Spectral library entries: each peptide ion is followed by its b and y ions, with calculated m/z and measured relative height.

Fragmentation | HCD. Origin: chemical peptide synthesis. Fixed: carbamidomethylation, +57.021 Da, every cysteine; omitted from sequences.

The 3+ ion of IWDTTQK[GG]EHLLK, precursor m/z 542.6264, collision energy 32
147.113(40) y(1)
260.197(26) y(2)
300.171(18) b(2)
373.281(14) y(3)
505.293(9) y(7)^2+
510.340(17) y(4)
555.817(26) y(8)^2+
606.341(34) y(9)^2+
639.382(23) y(5)
663.854(100) y(10)^2+
683.841(6) b(10)^2+
756.894(78) y(11)^2+
881.520(26) y(6)
1009.579(9) y(7)
1110.627(12) y(8)
1211.674(10) y(9)
1253.591(6) b(9)
1326.701(7) y(10)

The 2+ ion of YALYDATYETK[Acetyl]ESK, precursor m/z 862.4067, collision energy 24
147.113(7) y(1)
234.145(14) y(2)
235.108(100) b(2)
348.192(78) b(3)
363.187(13) y(3)
511.255(13) b(4)
533.293(13) y(4)
626.282(18) b(5)
634.341(23) y(5)
688.814(8) y(11)^2+
697.319(8) b(6)
745.357(18) y(12)^2+
763.383(36) y(6)
780.875(2) y(13)^2+
798.367(8) b(7)
926.447(53) y(7)
961.430(2) b(8)
1027.494(59) y(8)
1098.531(50) y(9)
1213.558(91) y(10)
1376.622(64) y(11)
1489.706(15) y(12)

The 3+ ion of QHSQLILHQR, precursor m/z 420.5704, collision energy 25
175.119(7) y(1)
220.622(27) y(3)^2+
266.125(5) b(2)
277.164(24) y(4)^2+
297.653(2) b(5)^2+
303.178(21) y(2)
333.706(9) y(5)^2+
353.157(2) b(3)
390.248(9) y(6)^2+
440.236(84) y(3)
454.277(5) y(7)^2+
481.215(6) b(4)
497.793(54) y(8)^2+
543.296(1) b(9)^2+
553.320(100) y(4)
566.323(11) y(9)^2+
594.299(16) b(5)
666.405(19) y(5)
707.383(6) b(6)
779.489(7) y(6)
820.468(1) b(7)

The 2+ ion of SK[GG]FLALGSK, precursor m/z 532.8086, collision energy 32
147.113(11) y(1)
234.145(6) y(2)
291.166(23) y(3)
330.177(10) b(2)
404.250(17) y(4)
475.287(23) y(5)
477.246(9) b(3)
489.293(5) y(8)^2+
588.372(25) y(6)
590.330(3) b(4)
661.367(4) b(5)
735.440(100) y(7)
774.451(3) b(6)
831.472(1) b(7)

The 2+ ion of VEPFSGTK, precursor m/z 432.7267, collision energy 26
147.113(1) y(1)
229.118(35) b(2)
305.182(2) y(3)
318.671(60) y(6)^2+
326.171(1) b(3)
392.214(6) y(4)
539.282(4) y(5)
636.335(100) y(6)
765.378(4) y(7)

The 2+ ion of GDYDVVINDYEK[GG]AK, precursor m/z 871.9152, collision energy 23
147.113(5) y(1)
173.056(1) b(2)
218.150(8) y(2)
336.119(4) b(3)
451.146(33) b(4)
460.288(8) y(3)
547.777(1) y(8)^2+
550.214(65) b(5)
589.330(7) y(4)
597.312(3) y(9)^2+
646.846(7) y(10)^2+
649.283(53) b(6)
704.359(8) y(11)^2+
752.394(12) y(5)
762.367(24) b(7)
785.891(13) y(12)^2+
843.404(3) y(13)^2+
867.421(18) y(6)
876.410(3) b(8)
981.464(83) y(7)
991.437(3) b(9)
1094.548(100) y(8)
1154.500(1) b(10)
1193.616(78) y(9)
1283.543(2) b(11)
1292.684(10) y(10)
1407.711(4) y(11)
1525.681(4) b(12)
1596.718(3) b(13)

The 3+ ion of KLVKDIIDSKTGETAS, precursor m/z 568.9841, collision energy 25
106.050(51) y(1)
177.087(25) y(2)
242.186(3) b(2)
278.135(5) y(3)
292.692(1) b(5)^2+
341.255(10) b(3)
349.234(6) b(6)^2+
405.776(26) b(7)^2+
448.204(3) y(9)^2+
463.289(21) b(8)^2+
469.350(4) b(4)
504.746(3) y(10)^2+
565.246(3) y(6)
570.853(8) b(10)^2+
584.377(5) b(5)
621.377(5) b(11)^2+
649.888(4) b(12)^2+
682.849(4) y(13)^2+
693.341(6) y(7)
697.461(18) b(6)
714.409(30) b(13)^2+
732.383(16) y(14)^2+
764.933(64) b(14)^2+
780.373(19) y(8)
788.925(31) y(15)^2+
800.451(100) b(15)^2+
810.545(5) b(7)
895.400(42) y(9)
925.572(8) b(8)
1008.484(6) y(10)
1012.604(4) b(9)

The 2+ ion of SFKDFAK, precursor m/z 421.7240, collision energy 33
147.113(52) y(1)
218.150(25) y(2)
235.108(17) b(2)
304.674(7) y(5)^2+
363.203(5) b(3)
365.218(41) y(3)
378.208(22) y(6)^2+
478.230(22) b(4)
480.245(67) y(4)
608.340(100) y(5)
625.298(9) b(5)
696.335(5) b(6)
755.409(9) y(6)

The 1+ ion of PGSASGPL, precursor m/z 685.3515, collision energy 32
155.081(39) b(2)
229.155(100) y(2)
242.114(91) b(3)
286.176(36) y(3)
313.151(60) b(4)
373.208(92) y(4)
400.183(46) b(5)
457.204(29) b(6)
531.277(7) y(6)
554.257(22) b(7)

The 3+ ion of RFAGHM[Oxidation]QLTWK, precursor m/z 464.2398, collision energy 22
147.113(53) y(1)
285.151(100) b(5)^2+
333.192(19) y(2)
358.668(58) b(6)^2+
411.713(37) y(6)^2+
422.698(47) b(7)^2+
432.235(33) b(4)
434.240(33) y(3)
479.240(42) b(8)^2+
480.242(21) y(7)^2+
508.753(7) y(8)^2+
529.764(56) b(9)^2+
547.324(23) y(4)
569.294(47) b(5)
622.803(51) b(10)^2+
675.382(42) y(5)
822.418(40) y(6)

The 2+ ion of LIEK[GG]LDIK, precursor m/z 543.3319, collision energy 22
147.113(9) y(1)
227.175(37) b(2)
260.197(32) y(2)
356.218(5) b(3)
375.224(7) y(3)
430.248(12) y(6)^2+
486.790(12) y(7)^2+
488.308(8) y(4)
598.356(5) b(4)
711.440(6) b(5)
730.446(18) y(5)
826.467(27) b(6)
859.488(100) y(6)
939.551(12) b(7)
972.572(8) y(7)

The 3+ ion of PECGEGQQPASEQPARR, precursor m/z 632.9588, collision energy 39
175.119(44) y(1)
227.103(53) b(2)
250.159(3) y(4)^2+
314.188(8) y(5)^2+
387.133(14) b(3)
422.225(5) y(7)^2+
444.155(3) b(4)
457.744(3) y(8)^2+
499.310(13) y(4)
506.270(50) y(9)^2+
570.299(11) y(10)^2+
573.197(7) b(5)
627.369(10) y(5)
630.219(2) b(6)
634.329(6) y(11)^2+
662.839(62) y(12)^2+
727.361(11) y(13)^2+
755.871(54) y(14)^2+
758.277(3) b(7)
835.887(100) y(15)^2+
843.443(5) y(7)
886.336(3) b(8)
900.408(50) y(16)^2+
914.480(2) y(8)
1011.533(21) y(9)

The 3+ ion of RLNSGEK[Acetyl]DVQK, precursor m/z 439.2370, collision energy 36
147.113(60) y(1)
270.192(56) b(2)
275.171(34) y(2)
374.240(29) y(3)
384.235(100) b(3)
471.267(39) b(4)
489.267(68) y(4)
528.289(76) b(5)
657.331(70) b(6)
659.372(59) y(5)
788.415(9) y(6)
845.436(7) y(7)
942.464(47) b(8)

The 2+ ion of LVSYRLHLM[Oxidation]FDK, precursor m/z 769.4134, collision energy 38
147.113(74) y(1)
213.160(59) b(2)
262.140(87) y(2)
300.192(15) b(3)
409.208(63) y(3)
435.253(53) b(7)^2+
491.795(34) b(8)^2+
556.244(20) y(4)
565.313(17) b(9)^2+
619.356(60) b(5)
669.328(13) y(5)
696.361(6) b(11)^2+
732.440(34) b(6)
869.499(100) b(7)
982.583(46) b(8)
1325.667(8) y(10)